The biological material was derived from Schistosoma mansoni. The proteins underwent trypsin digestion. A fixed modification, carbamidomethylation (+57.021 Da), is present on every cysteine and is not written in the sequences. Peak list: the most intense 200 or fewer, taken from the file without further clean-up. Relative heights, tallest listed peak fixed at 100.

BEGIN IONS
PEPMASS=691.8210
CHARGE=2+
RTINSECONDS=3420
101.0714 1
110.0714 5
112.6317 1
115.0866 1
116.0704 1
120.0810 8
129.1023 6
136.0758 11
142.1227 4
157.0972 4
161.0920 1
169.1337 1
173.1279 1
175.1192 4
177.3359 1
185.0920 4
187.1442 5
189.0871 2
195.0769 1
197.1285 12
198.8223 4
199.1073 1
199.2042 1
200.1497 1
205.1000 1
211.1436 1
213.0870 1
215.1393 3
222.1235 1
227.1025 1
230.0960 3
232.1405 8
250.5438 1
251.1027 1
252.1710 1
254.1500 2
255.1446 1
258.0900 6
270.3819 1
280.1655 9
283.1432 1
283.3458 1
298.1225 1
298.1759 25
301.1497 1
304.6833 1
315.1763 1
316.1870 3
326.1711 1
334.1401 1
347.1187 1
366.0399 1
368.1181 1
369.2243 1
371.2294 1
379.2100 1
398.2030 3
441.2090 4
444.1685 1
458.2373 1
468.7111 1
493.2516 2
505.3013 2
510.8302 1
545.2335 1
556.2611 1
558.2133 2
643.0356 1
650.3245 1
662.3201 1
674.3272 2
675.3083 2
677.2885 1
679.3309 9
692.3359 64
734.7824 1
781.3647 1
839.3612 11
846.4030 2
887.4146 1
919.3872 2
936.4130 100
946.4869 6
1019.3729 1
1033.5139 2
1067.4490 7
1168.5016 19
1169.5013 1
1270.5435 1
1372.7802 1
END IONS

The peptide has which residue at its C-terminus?
Arginine (R)

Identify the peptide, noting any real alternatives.
ITTMPCWNFGR
Confidence in the match: secure
Not ruled out: n/a

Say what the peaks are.
Imm-F 120.0810 | y1 175.1192 | a2 187.1442 | b2-H2O 197.1285 | b2 215.1393 | int(PC-CO) 230.0960 | y2 232.1405 | int(PC) 258.0900 | b3-H2O 298.1759 | b3 316.1870 | int(CW) 347.1187 | y3 379.2100 | int(PCW) 444.1685 | y7 2+ 468.7111 | y4 493.2516 | int(PCWN) 558.2133 | y5 679.3309 | y6 839.3612 | y7-NH3 919.3872 | y7 936.4130 | y8 1067.4490 | y9 1168.5016 | y9 isotope 1169.5013

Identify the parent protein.
Desmoplakin SH3 domain-containing protein (A0A5K4F4W9), residues 316 to 326 (shared; other genes: 1).

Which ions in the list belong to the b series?
b2 and b3.

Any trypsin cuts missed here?
No.

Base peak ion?
The signal at m/z 936.4130 corresponds to y7, namely the last 7 residues (PCWNFGR), charge 1+.